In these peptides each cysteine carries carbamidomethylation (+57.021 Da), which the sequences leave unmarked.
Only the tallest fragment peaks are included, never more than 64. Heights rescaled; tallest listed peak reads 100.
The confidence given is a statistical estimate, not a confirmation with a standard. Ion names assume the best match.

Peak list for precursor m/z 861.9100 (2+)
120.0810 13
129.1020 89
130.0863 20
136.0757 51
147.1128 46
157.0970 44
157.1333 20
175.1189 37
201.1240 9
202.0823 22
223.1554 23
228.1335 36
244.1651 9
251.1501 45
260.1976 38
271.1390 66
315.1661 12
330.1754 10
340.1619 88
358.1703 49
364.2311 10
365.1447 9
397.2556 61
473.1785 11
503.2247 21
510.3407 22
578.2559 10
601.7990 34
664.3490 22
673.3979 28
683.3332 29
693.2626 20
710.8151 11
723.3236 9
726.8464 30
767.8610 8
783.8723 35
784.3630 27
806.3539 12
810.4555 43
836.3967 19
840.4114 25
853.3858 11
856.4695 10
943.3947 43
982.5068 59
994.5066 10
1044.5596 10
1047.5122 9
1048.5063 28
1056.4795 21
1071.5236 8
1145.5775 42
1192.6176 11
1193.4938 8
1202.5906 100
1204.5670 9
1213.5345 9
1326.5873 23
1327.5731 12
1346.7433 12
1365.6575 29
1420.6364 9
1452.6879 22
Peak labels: y10 at 1202.5906; a1 at 129.1020; b3-H2O at 340.1619; b2 at 271.1390; y3 at 397.2556; y8 at 982.5068; immonium Y at 136.0757; b3 at 358.1703; y1 at 147.1128; internal-IH at 251.1501; b1 at 157.0970; y6 at 810.4555; y9 at 1145.5775; y2 at 260.1976; y13++ at 783.8723; y10++ at 601.7990; y12++ at 726.8464; y11++ at 683.3332; y11 at 1365.6575; y5 at 673.3979; internal-IH-CO at 223.1554; b11 at 1326.5873; y12 at 1452.6879; y4 at 510.3407; internal-NS at 202.0823; b4-H2O at 503.2247; y1-NH3 at 130.0863; internal-YGDH at 473.1785; b5 at 578.2559; a3 at 330.1754; internal-IHI at 364.2311; internal-NSY at 365.1447
Suggested sequence: [+43.0058]-INSYGYGDHYIHIK (confidence 99%)
Chemical formula: C79H111N21O23
Precursor error: -6.2 ppm
Share of listed intensity explained: 70%
Taxon: Homo sapiens
Observed mass: 1721.805 Da

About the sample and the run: Taxonomy: Homo sapiens. Experimental condition: run type: fraction series; strain: HEK293; material: cells; dose: 250 µg peptide; fraction: 05. Protein digestion was performed with trypsin. Ions fragmented via HCD.